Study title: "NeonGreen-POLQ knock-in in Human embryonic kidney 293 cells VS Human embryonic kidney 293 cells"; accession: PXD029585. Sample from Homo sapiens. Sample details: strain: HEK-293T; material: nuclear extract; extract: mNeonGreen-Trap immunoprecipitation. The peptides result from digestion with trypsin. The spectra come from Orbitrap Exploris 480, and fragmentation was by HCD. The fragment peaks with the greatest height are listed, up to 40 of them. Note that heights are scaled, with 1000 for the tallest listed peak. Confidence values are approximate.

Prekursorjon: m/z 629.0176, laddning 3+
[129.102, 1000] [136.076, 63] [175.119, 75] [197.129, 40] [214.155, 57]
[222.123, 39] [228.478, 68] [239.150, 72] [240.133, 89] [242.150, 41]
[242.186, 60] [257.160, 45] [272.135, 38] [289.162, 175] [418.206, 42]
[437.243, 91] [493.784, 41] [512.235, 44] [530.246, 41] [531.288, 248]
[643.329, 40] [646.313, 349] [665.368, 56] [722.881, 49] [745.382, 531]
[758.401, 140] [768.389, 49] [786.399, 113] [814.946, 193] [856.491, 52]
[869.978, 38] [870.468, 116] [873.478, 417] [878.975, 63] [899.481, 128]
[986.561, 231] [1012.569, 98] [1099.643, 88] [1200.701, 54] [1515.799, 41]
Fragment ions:
* 175.119 = y1 +R
* 289.162 = y2 +N
* 418.206 = y3 +E
* 531.288 = y4 +L
* 646.313 = y5 +D
* 745.382 = y6 +V
* 873.478 = y7 +K
* 437.243 = y7++
* 986.561 = y8 +L
* 493.784 = y8++
* 1099.643 = y9 +L
* 1200.701 = y10 +T
* 665.368 = y11++ +E
* 722.881 = y12++ +D
* 1515.799 = y13 +A
* 758.401 = y13++
* 814.946 = y14++ +L
* 878.975 = y15++ +Q
* 257.160 = b2 +KQ
* 786.399 = b7
* 899.481 = b8 +L
* 1012.569 = b9 +L
* 272.135 = y2-NH3
* 870.468 = y15-NH3++
* 239.150 = b2-H2O
* 240.133 = b2-NH3
* 768.389 = b7-H2O
* 214.155 = internal QL-CO
* 242.150 = internal QL
* 242.186 = internal LK
Best match: KQLADETLLKVDLENR (99%)
Mods: none
Calculated mass: 1884.0316 Da
Precursor mass error: -0.4 ppm
Share of listed intensity explained: 73%
Backbone bonds with an ion: 15 of 15
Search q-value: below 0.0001
Protein: Lamin-B1 (LMNB1, P20700)
Organism: Homo sapiens
Neutral mass: 1884.031 Da